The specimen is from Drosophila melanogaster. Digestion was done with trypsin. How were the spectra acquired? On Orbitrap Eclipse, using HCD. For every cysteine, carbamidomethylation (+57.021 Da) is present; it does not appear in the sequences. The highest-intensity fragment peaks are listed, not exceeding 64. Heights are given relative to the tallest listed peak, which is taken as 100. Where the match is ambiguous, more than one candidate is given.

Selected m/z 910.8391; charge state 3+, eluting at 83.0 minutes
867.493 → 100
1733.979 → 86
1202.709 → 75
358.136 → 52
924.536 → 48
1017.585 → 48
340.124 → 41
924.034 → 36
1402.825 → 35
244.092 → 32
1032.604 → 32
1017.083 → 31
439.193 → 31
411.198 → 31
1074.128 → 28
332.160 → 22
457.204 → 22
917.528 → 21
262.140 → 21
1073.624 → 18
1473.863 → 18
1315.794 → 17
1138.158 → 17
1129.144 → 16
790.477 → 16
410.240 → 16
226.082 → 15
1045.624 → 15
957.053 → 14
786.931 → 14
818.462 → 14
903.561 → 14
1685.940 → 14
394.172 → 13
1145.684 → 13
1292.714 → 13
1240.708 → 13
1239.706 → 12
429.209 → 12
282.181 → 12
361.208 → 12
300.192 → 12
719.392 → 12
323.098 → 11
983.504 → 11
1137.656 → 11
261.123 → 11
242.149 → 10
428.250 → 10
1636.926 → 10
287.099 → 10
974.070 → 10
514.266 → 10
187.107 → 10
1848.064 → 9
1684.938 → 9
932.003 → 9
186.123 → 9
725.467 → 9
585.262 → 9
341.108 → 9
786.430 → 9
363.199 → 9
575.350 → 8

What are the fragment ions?
  363.199 y3 +STR
  575.350 y5 +IV
  790.477 y7 +SK
  903.561 y8 +I
  1032.604 y9 +E
  1145.684 y10 +I
  1202.709 y11 +G
  1315.794 y12 +I
  1402.825 y13 +S
  1473.863 y14 +A
  1636.926 y15 +Y
  1733.979 y16 +P
  867.493 y16²⁺
  924.034 y17²⁺ +L
  1017.083 y19²⁺ +SV
  1073.624 y20²⁺ +I
  1137.656 y21²⁺ +Q
  244.092 b2 +EN
  358.136 b3 +N
  457.204 b4 +V
  585.262 b5 +Q
  1129.144 y21-NH3²⁺
  1292.714 y24-NH3²⁺
  226.082 b2-H2O
  340.124 b3-H2O
  341.108 b3-NH3
  439.193 b4-H2O
  429.209 a4
  187.107 internal SV
  242.149 internal QI
  261.123 internal PY
  282.181 internal ISV-H2O
  300.192 internal ISV
  332.160 internal PYA
  428.250 internal VQIS
  924.536 y17²⁺ isotope
  1017.585 y19²⁺ isotope
  1074.128 y20²⁺ isotope
  1138.158 y21²⁺ isotope

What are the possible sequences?
ENNVQISVLPYASIGIEISKIVSTR
Probability: 0.99

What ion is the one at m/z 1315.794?
m/z 1315.794 represents y12, namely the last 12 residues (IGIEISKIVSTR), charge 1+.

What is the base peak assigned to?
m/z 867.493: y16²⁺, the last 16 residues (PYASIGIEISKIVSTR), charge 2+.

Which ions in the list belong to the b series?
b2, b3, b4 and b5.